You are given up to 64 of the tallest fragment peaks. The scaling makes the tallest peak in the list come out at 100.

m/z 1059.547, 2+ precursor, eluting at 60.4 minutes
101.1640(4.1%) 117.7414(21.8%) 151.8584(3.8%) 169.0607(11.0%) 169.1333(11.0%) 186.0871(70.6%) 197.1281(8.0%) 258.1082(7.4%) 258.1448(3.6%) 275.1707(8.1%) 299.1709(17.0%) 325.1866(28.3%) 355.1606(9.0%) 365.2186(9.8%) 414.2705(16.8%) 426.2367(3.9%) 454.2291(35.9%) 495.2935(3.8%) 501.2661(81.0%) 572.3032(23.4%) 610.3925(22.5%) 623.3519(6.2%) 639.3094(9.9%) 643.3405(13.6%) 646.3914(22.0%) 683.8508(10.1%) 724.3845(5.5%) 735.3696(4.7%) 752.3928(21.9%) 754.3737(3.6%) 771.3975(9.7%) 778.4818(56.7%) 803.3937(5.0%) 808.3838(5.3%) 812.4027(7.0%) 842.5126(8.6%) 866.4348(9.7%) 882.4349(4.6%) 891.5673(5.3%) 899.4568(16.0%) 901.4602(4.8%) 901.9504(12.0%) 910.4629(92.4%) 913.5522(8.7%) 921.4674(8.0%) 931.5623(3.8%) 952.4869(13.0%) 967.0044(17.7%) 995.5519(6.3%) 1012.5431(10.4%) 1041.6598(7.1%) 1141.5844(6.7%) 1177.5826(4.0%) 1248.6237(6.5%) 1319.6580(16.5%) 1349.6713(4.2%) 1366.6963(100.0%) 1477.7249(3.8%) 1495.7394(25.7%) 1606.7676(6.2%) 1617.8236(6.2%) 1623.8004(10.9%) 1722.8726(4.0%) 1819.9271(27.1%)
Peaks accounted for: 275.1707 is y2 | 501.2661 is y4 | 572.3032 is y5 | 643.3405 is y6 | 771.3975 is y7 | 899.4568 is y8 | 1012.5431 is y9 | 1141.5844 is y10 | 1366.6963 is y12 | 683.8508 is y12(2+) | 1495.7394 is y13 | 1623.8004 is y14 | 812.4027 is y14(2+) | 1722.8726 is y15 | 1819.9271 is y16 | 910.4629 is y16(2+) | 967.0044 is y17(2+) | 186.0871 is b2 | 299.1709 is b3 | 495.2935 is b5 | 623.3519 is b6 | 752.3928 is b7 | 1617.8236 is b15 | 258.1448 is y2-NH3 | 754.3737 is y7-NH3 | 882.4349 is y8-NH3 | 1349.6713 is y12-NH3 | 1477.7249 is y13-H2O | 1606.7676 is y14-NH3 | 803.3937 is y14-H2O(2+) | 901.4602 is y16-H2O(2+) | 901.9504 is y16-NH3(2+) | 169.0607 is b2-NH3 | 735.3696 is b7-NH3 | 169.1333 is int PV-CO | 197.1281 is int PV | 258.1082 is int QE | 325.1866 is int PVQ | 355.1606 is int QEP | 454.2291 is int PVQE
Shortlist:
  GQIPVQEPQEIQQAAPEQK (very high, 99%)
Matched intensity: 73%; From protein: Protein translocase subunit SecA (secA, A0A6N2WLR3); Location: 1017-1035; Taxon: Bacteroides intestinalis

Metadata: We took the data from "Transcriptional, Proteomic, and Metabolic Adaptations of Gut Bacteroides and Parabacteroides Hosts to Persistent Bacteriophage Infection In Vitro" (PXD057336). Enzyme: trypsin. Instrument: Orbitrap Exploris 480; fragmentation: HCD.